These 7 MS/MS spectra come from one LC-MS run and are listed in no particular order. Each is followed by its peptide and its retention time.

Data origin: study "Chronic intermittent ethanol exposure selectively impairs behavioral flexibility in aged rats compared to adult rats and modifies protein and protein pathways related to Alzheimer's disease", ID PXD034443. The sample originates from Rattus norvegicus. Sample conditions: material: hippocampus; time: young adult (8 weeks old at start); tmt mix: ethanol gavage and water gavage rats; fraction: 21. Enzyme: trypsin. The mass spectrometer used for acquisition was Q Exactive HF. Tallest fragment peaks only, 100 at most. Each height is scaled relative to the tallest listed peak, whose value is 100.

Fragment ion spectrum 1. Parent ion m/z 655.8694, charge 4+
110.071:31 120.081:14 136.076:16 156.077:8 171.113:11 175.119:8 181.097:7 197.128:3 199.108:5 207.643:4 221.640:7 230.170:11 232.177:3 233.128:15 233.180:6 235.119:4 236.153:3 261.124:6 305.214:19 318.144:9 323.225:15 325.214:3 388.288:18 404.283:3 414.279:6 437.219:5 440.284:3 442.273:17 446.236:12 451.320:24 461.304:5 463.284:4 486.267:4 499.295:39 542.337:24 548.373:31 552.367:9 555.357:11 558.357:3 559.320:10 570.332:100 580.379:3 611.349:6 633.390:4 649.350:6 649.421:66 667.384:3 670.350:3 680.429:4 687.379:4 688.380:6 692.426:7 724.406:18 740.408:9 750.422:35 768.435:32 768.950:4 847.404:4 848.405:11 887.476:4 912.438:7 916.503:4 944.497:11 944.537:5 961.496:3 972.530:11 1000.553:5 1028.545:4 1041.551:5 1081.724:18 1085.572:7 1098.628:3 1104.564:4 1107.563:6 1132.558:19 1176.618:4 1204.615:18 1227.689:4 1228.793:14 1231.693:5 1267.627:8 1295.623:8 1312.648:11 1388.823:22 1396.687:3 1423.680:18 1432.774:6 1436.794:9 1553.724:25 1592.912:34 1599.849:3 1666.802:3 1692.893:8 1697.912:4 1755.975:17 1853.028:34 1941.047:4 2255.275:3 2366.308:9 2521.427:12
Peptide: [+304.2071]-HGAPTPYGFC[+57.0215]FK[+304.2071]PTK[+304.2071]
Estimated confidence: 0.99
Assigned peaks:
| m/z | ion |
|---|---|
| 570.332 | b3 |
| 649.421 | y3 |
| 499.295 | b2 |
| 750.422 | b5-18 |
| 1853.028 | y10 |
| 1592.912 | y8 |
| 768.435 | b5 |
| 110.071 | immonium H |
| 542.337 | a3 |
| 451.320 | y1 |
| 1388.823 | y6 |
| 305.214 | intact tag |
| 1081.724 | y4 |
| 442.273 | b1 |
| 1755.975 | y9 |
| 136.076 | immonium Y |
| 233.128 | PY-28 internal |
| 120.081 | immonium F |
| 1228.793 | y5 |
| 171.113 | PT-28 internal |
| 552.367 | y2 |
| 318.144 | PYG internal |
| 740.408 | C[+57.0215]FK[+304.2071] internal |
| 221.640 | b1^2+ |
| 181.097 | PT-18 internal |
| 1085.572 | b8 |
| 261.124 | PY internal |
| 414.279 | a1 |
| 199.108 | PT internal |
| 1000.553 | a7 |
| 1028.545 | b7 |
| 887.476 | FC[+57.0215]FK[+304.2071] internal |
| 667.384 | b4 |
| 325.214 | y3^2+ |
| 580.379 | FK[+304.2071] internal |
Eluted at 55.1 min

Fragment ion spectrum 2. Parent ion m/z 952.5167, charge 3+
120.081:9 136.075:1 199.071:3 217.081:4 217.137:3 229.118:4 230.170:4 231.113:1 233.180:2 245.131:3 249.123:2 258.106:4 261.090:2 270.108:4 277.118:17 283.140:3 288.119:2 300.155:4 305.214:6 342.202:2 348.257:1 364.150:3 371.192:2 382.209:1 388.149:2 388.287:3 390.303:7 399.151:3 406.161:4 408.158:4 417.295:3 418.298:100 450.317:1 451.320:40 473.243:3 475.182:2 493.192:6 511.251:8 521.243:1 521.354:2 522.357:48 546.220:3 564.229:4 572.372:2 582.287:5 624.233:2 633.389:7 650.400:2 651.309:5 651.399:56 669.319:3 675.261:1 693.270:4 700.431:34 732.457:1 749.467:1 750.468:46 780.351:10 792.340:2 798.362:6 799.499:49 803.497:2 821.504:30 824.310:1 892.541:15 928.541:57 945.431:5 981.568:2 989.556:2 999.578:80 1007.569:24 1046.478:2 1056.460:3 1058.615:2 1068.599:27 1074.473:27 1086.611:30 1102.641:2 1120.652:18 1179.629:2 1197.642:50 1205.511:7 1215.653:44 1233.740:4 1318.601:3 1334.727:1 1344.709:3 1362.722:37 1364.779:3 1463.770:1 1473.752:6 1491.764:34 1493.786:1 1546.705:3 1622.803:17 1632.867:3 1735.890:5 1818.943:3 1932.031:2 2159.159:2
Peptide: [+304.2071]-IPGQVEASEFEMILDAAVEAK[+304.2071]
Estimated confidence: 0.99
Assigned peaks:
| m/z | ion |
|---|---|
| 418.298 | b1 |
| 999.578 | b7 |
| 928.541 | b6 |
| 651.399 | y3 |
| 1197.642 | b9-18 |
| 799.499 | b5 |
| 522.357 | y2 |
| 750.468 | y4 |
| 1215.653 | b9 |
| 451.320 | y1 |
| 1362.722 | b10 |
| 700.431 | b4 |
| 1491.764 | b11 |
| 1086.611 | b8 |
| 821.504 | y5 |
| 1068.599 | b8-18 |
| 1007.569 | y7 |
| 1120.652 | y8 |
| 277.118 | EF internal |
| 1622.803 | b12 |
| 892.541 | y6 |
| 120.081 | immonium F |
| 511.251 | PGQVE internal |
| 390.303 | a1 |
| 633.389 | y3-18 |
| 305.214 | intact tag |
| 1473.752 | b11-18 |
| 493.192 | SEFE internal |
| 1735.890 | b13 |
| 582.287 | PGQVEA internal |
| 229.118 | VE internal |
| 300.155 | VEA internal |
| 408.158 | FEM internal |
| 406.161 | EFE internal |
| 1233.740 | y9 |
| 258.106 | DAA internal |
| 270.108 | EAS-18 internal |
| 217.081 | SE internal |
| 364.150 | SEF internal |
| 283.140 | PGQ internal |
| 1344.709 | b10-18 |
| 1364.779 | y10 |
| 473.243 | MILD internal |
| 245.131 | MI internal |
| 217.137 | MI-28 internal |
| 199.071 | SE-18 internal |
| 572.372 | b3 |
| 261.090 | EM internal |
| 981.568 | b7-18 |
| 388.149 | EFE-18 internal |
| 371.192 | LDAA internal |
| 342.202 | ILD internal |
| 288.119 | EAS internal |
| 1058.615 | a8 |
| 249.123 | EF-28 internal |
| 989.556 | y7-18 |
| 803.497 | y5-18 |
| 1102.641 | y8-18 |
| 1334.727 | a10 |
| 382.209 | PGQV internal |
| 732.457 | y4-18 |
| 521.243 | FEMI internal |
| 1463.770 | a11 |
Eluted at 105.7 min

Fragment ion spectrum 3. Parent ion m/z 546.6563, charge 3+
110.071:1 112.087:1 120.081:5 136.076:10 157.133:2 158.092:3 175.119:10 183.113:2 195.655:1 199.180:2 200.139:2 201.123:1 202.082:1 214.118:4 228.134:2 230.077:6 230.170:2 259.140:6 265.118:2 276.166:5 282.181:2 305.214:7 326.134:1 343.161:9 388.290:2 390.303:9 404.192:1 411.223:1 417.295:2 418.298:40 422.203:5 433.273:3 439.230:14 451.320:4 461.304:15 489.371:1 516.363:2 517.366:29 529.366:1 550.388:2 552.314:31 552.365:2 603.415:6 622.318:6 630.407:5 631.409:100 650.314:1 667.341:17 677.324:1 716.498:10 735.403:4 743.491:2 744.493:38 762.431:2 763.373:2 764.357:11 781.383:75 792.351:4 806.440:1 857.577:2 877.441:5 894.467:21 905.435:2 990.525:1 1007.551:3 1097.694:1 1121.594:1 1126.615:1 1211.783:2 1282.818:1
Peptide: [+304.2071]-IVNLLNDLYTR
Estimated confidence: 0.99
Assigned peaks:
| m/z | ion |
|---|---|
| 631.409 | b3 |
| 781.383 | y6 |
| 418.298 | b1 |
| 744.493 | b4 |
| 552.314 | y4 |
| 517.366 | b2 |
| 894.467 | y7 |
| 667.341 | y5 |
| 439.230 | y3 |
| 764.357 | y6-17 |
| 175.119 | y1 |
| 716.498 | a4 |
| 136.076 | immonium Y |
| 390.303 | a1 |
| 343.161 | LND internal |
| 305.214 | intact tag |
| 603.415 | a3 |
| 230.077 | ND internal |
| 259.140 | y2-17 |
| 422.203 | y3-17 |
| 276.166 | y2 |
| 877.441 | y7-17 |
| 214.118 | VN internal |
| 1007.551 | y8 |
| 158.092 | y1-17 |
| 200.139 | NL-28 internal |
| 763.373 | y6-18 |
| 265.118 | YT internal |
| 228.134 | NL internal |
| 857.577 | b5 |
| 489.371 | a2 |
| 1121.594 | y9 |
| 202.082 | ND-28 internal |
| 650.314 | y5-17 |
| 112.087 | immonium R-17 |
| 990.525 | y8-17 |
Eluted at 96.0 min

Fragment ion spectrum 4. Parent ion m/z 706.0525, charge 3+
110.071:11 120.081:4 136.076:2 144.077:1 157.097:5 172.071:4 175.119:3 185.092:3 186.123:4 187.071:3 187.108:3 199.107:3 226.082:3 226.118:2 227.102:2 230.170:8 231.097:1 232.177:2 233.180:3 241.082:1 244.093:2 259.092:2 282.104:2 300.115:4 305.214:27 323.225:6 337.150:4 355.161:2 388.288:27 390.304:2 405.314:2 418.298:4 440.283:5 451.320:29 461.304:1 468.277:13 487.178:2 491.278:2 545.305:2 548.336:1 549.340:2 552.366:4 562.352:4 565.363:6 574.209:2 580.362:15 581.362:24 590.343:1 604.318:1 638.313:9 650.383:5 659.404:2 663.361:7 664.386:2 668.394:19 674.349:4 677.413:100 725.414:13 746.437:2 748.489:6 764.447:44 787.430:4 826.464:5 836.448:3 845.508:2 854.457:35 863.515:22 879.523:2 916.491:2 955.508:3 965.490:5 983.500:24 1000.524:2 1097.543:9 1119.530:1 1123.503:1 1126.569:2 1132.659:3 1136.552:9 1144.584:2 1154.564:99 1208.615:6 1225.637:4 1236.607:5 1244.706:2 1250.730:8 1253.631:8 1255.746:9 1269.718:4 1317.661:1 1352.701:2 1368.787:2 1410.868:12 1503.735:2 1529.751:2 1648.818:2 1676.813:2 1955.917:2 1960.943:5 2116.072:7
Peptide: [+304.2071]-YLSGEENGVVSPEK[+304.2071]
Estimated confidence: 0.99
Assigned peaks:
| m/z | ion |
|---|---|
| 677.413 | y3 |
| 1154.564 | b8 |
| 764.447 | y4 |
| 854.457 | b5 |
| 451.320 | y1 |
| 305.214 | intact tag |
| 581.362 | b2 |
| 983.500 | b6 |
| 863.515 | y5 |
| 668.394 | b3 |
| 580.362 | y2 |
| 725.414 | b4 |
| 468.277 | b1 |
| 1136.552 | b8-18 |
| 1097.543 | b7 |
| 1253.631 | b9 |
| 1236.607 | b9-17 |
| 965.490 | b6-18 |
| 650.383 | b3-18 |
| 826.464 | a5 |
| 157.097 | GV internal |
| 440.283 | a1 |
| 1225.637 | a9 |
| 172.071 | NG internal |
| 562.352 | y2-18 |
| 226.082 | EN-18 internal |
| 187.071 | GE internal |
| 836.448 | b5-18 |
| 955.508 | a6 |
| 185.092 | SP internal |
| 199.107 | PE-28 internal |
| 187.108 | VS internal |
| 227.102 | PE internal |
| 659.404 | y3-18 |
| 746.437 | y4-18 |
| 244.093 | EN internal |
| 1352.701 | b10 |
| 845.508 | y5-18 |
| 136.076 | immonium Y |
| 1126.569 | a8 |
| 259.092 | EE internal |
| 231.097 | EE-28 internal |
| 241.082 | EE-18 internal |
| 144.077 | NG-28 internal |
Eluted at 58.6 min

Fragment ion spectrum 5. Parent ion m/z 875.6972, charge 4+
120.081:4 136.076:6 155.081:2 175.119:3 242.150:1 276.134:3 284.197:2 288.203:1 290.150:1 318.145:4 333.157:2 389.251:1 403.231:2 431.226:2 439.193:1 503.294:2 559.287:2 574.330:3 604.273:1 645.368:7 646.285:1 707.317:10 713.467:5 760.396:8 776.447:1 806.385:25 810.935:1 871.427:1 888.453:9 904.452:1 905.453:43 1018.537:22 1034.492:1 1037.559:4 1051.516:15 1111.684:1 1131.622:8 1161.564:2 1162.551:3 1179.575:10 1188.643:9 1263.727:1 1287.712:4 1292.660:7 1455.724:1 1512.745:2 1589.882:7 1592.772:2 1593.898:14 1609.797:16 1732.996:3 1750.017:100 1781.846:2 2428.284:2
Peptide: [+304.2071]-DGDDVVILGVFQGVGDPGYLQYQDAANTLR
Estimated confidence: 0.99
Assigned peaks:
| m/z | ion |
|---|---|
| 905.453 | b6 |
| 806.385 | b5 |
| 1018.537 | b7 |
| 1609.797 | y14 |
| 1051.516 | y9 |
| 707.317 | b4 |
| 1179.575 | y10 |
| 888.453 | y8 |
| 1188.643 | b9 |
| 760.396 | y7 |
| 1131.622 | b8 |
| 1292.660 | y11 |
| 645.368 | y6 |
| 136.076 | immonium Y |
| 120.081 | immonium F |
| 1287.712 | b10 |
| 318.145 | PGY internal |
| 175.119 | y1 |
| 276.134 | FQ internal |
| 1162.551 | y10-17 |
| 574.330 | y5 |
| 284.197 | ILG internal |
| 503.294 | y4 |
| 155.081 | PG internal |
| 431.226 | PGYL internal |
| 559.287 | PGYLQ internal |
| 333.157 | FQG internal |
| 1161.564 | y10-18 |
| 1592.772 | y14-17 |
| 1512.745 | y13 |
| 1781.846 | y16 |
| 389.251 | y3 |
| 1455.724 | y12 |
| 242.150 | LQ internal |
| 1034.492 | y9-17 |
| 288.203 | y2 |
Eluted at 102.1 min

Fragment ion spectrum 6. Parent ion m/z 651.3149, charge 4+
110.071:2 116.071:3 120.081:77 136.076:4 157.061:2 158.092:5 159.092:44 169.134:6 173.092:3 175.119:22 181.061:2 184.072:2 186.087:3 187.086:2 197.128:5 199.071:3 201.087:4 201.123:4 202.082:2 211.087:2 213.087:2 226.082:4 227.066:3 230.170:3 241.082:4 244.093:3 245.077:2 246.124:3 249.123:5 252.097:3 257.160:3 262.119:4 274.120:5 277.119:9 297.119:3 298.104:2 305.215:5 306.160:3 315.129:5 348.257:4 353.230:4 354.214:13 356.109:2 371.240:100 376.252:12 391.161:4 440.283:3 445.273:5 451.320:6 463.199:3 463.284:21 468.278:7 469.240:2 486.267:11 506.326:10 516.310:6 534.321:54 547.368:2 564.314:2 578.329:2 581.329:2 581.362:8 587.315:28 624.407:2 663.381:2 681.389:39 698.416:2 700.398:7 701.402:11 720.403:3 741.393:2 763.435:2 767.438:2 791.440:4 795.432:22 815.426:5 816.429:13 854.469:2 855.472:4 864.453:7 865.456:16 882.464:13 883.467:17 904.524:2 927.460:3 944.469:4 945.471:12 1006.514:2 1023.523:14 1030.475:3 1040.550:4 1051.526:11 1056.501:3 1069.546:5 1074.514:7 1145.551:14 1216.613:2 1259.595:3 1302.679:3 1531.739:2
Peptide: [+304.2071]-ASAFNSWFENAEEDLTDPVR
Estimated confidence: 0.99
Assigned peaks:
| m/z | ion |
|---|---|
| 371.240 | y3 |
| 120.081 | immonium F |
| 534.321 | b3 |
| 159.092 | immonium W |
| 681.389 | b4 |
| 587.315 | y5 |
| 795.432 | b5 |
| 175.119 | y1 |
| 463.284 | b2 |
| 882.464 | b6 |
| 354.214 | y3-17 |
| 376.252 | b1 |
| 486.267 | y4 |
| 1051.526 | b7-17 |
| 506.326 | a3 |
| 277.119 | FE internal |
| 700.398 | y6 |
| 864.453 | b6-18 |
| 516.310 | b3-18 |
| 169.134 | PV-28 internal |
| 305.215 | intact tag |
| 445.273 | b2-18 |
| 815.426 | y7 |
| 274.120 | SW internal |
| 249.123 | FE-28 internal |
| 315.129 | ENA internal |
| 197.128 | PV internal |
| 158.092 | y1-17 |
| 262.119 | FN internal |
| 391.161 | FEN internal |
| 944.469 | y8 |
| 348.257 | a1 |
| 353.230 | y3-18 |
| 226.082 | EN-18 internal |
| 201.087 | AE internal |
| 297.119 | ENA-18 internal |
| 186.087 | NA internal |
| 246.124 | SW-28 internal |
| 257.160 | y2-17 |
| 244.093 | EN internal |
| 227.066 | ED-18 internal |
| 463.199 | WFE internal |
| 173.092 | AE-28 internal |
| 469.240 | y4-17 |
| 767.438 | a5 |
| 663.381 | b4-18 |
| 854.469 | a6 |
| 245.077 | ED internal |
| 213.087 | DP internal |
| 202.082 | NS internal |
| 184.072 | NS-18 internal |
Eluted at 98.4 min

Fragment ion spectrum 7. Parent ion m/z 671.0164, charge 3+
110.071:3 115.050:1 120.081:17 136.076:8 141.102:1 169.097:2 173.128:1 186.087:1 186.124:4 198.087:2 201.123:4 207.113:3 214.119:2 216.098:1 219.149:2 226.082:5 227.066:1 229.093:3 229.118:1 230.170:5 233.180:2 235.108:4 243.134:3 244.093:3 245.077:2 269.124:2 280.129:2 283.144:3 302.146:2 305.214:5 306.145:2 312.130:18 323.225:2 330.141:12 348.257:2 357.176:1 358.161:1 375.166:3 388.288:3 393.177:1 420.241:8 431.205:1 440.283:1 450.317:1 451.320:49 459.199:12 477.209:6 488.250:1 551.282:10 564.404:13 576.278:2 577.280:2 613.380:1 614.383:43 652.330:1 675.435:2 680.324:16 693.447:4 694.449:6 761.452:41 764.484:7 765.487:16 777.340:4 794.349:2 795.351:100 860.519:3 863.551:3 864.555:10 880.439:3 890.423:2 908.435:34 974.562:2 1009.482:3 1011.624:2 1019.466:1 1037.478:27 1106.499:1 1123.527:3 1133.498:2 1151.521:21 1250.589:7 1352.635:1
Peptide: [+304.2071]-DMEDLENVFYK[+304.2071]
Estimated confidence: 0.99
Assigned peaks:
| m/z | ion |
|---|---|
| 795.351 | b4 |
| 451.320 | y1 |
| 614.383 | y2 |
| 761.452 | y3 |
| 908.435 | b5 |
| 1037.478 | b6 |
| 1151.521 | b7 |
| 120.081 | immonium F |
| 680.324 | b3 |
| 551.282 | b2 |
| 136.076 | immonium Y |
| 420.241 | b1 |
| 1250.589 | b8 |
| 226.082 | EN-18 internal |
| 305.214 | intact tag |
| 186.124 | NV-28 internal |
| 777.340 | b4-18 |
| 201.123 | DL-28 internal |
| 244.093 | EN internal |
| 1009.482 | a6 |
| 243.134 | LE internal |
| 860.519 | y4 |
| 880.439 | a5 |
| 1123.527 | a7 |
| 245.077 | ED internal |
| 890.423 | b5-18 |
| 974.562 | y5 |
| 214.119 | NV internal |
| 652.330 | a3 |
| 1019.466 | b6-18 |
| 229.118 | DL internal |
| 357.176 | LEN internal |
| 216.098 | EN-28 internal |
| 227.066 | ED-18 internal |
| 358.161 | EDL internal |
Eluted at 87.1 min